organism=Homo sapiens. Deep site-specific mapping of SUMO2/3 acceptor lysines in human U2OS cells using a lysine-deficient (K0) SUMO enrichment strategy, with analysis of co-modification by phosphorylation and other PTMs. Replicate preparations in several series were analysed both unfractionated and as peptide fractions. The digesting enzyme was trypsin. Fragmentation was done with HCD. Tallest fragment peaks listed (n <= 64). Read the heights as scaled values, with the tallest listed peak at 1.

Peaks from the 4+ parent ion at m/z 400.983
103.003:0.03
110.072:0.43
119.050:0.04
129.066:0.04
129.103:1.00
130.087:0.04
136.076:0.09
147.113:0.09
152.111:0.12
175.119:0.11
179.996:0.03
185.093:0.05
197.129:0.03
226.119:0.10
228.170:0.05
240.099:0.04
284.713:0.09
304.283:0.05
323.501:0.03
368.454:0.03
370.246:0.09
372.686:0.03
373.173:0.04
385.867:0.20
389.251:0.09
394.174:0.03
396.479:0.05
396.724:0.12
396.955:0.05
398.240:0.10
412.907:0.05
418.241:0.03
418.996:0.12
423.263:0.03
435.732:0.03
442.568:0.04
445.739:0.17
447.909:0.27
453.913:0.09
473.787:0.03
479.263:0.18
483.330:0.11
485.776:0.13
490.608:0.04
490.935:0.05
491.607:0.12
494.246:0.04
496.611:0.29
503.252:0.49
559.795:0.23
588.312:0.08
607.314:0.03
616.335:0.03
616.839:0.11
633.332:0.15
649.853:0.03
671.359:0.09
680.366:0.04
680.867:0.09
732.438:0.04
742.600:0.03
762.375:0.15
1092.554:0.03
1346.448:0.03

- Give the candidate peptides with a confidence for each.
  LKQLIDKETNDRK [confident]

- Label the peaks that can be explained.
  y1 147.113
y2²⁺ 152.111
y3 418.241
y5 633.332
y6 762.375
y7²⁺ 445.739
y8²⁺ 503.252
y9²⁺ 559.795
y10²⁺ 616.335
y11²⁺ 680.366
y11³⁺ 453.913
y12³⁺ 496.611
b3 370.246
b4 483.330
b11²⁺ 649.853
y1-H2O 129.103
y1-NH3 130.087
y6-H2O²⁺ 372.686
y8-H2O²⁺ 494.246
y11-H2O²⁺ 671.359
prec-H2O⁴⁺ 396.479
prec-NH3⁴⁺ 396.724
internal DKE 373.173